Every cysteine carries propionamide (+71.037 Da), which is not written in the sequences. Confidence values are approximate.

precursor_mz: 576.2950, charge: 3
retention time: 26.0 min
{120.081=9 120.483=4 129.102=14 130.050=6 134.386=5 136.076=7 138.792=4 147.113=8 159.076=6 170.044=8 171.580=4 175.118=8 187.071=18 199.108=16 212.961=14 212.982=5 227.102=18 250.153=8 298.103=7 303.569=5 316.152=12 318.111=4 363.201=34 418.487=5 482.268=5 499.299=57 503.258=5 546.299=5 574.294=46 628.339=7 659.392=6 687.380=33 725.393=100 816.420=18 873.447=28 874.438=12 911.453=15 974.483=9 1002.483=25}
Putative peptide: RATSSALEGEPEPQVR (confident)
Modified residues: none
Theoretical neutral mass: 1725.8646 Da
Mass error: -0.8 ppm
Matched intensity: 77%
Protein match: Apoptosis-inducing factor 1, mitochondrial (AIFM1, A0AAA9SP56)
Protein's organism: Bos taurus
Neutral mass: 1725.863 Da
Peak assignments:
mz,ion
159.076,int. SA
175.118,y1+
187.071,int. EG
199.108,int. EP-CO
227.102,int. EP
250.153,y4++
363.201,y6++
482.268,y4-NH3+
499.299,y4+
503.258,b5+
546.299,a6+
574.294,b6+
628.339,y5+
687.380,b7+
725.393,y6+
816.420,b8+
873.447,b9+
911.453,y8+
974.483,a10+
1002.483,b10+

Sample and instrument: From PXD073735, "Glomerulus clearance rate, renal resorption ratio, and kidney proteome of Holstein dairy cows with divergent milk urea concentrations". The sample analysed here came from Bos taurus. Recorded for this sample: strain: German Holstein; material: kidney cortex and medulla; medium: total mixed ration, 15% crude protein. For digestion, trypsin was used. Data were collected on Q Exactive HF.